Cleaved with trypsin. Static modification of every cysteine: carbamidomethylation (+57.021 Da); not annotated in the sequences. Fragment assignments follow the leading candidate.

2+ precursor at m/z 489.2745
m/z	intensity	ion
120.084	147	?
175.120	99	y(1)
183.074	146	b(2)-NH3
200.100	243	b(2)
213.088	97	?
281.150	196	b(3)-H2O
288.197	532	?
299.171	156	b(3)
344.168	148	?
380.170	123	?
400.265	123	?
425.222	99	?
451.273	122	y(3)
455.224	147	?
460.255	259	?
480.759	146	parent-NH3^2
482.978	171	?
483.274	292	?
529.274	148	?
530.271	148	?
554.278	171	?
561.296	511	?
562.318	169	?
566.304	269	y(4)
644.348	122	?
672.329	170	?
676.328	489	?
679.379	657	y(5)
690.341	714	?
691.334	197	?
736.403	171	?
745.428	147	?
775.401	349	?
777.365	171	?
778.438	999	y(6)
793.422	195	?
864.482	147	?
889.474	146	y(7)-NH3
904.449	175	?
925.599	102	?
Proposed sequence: AQVLDLYR
Reliability: 0.85
Chemical formula: C44H72N12O13
Error: +0.3 ppm
Intensity explained: 33%
Measured neutral mass: 976.534 Da
Order not fixed by the main ion series: A1-Q2, L6-Y7